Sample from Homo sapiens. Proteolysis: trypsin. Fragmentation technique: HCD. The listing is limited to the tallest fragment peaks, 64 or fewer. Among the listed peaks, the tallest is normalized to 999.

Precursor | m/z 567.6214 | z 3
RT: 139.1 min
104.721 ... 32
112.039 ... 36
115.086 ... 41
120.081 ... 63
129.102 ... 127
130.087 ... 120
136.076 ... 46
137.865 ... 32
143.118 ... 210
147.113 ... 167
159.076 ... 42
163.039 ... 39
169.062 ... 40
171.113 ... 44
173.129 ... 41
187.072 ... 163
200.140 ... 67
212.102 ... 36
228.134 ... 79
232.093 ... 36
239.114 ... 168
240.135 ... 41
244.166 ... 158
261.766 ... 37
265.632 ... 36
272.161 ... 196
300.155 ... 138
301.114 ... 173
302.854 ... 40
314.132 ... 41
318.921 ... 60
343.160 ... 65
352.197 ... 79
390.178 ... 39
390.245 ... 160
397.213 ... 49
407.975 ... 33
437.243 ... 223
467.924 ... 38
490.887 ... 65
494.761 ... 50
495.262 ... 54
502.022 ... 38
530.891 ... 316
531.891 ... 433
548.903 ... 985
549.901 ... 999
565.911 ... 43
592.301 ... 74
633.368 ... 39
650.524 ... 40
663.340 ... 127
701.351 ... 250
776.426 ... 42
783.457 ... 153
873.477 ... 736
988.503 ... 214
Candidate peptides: {"(ac)-SGLGENLDPLASDSRK": "secure, 99%"}
Modified residues: acetylation on the N-terminus; Chemical formula: C70H117N21O28; Monoisotopic mass: 1699.8377 Da; Precursor error: +2.7 ppm; Explained intensity: 41%; Backbone bonds with an ion: 9 of 15; Source protein: Nuclear receptor coactivator 3 (NCOA3, Q9Y6Q9); Protein positions: 2-17; Protein's organism: Homo sapiens; Neutral mass: 1699.842 Da
Ion assignments:
y1-H2O 129.102
y1-NH3 130.087
y1 147.113
a2 159.076
b2-H2O 169.062
b2 187.072
int. GLG 228.134
a3 272.161
b3 300.155
int. GEN 301.114
int. NLD 343.160
y3 390.245
y8^2+ 437.243
y9^2+ 494.761
y9^2+ isotope 495.262
y5 592.301
y6 663.340
y13^2+ 701.351
y7 776.426
y8 873.477
y9 988.503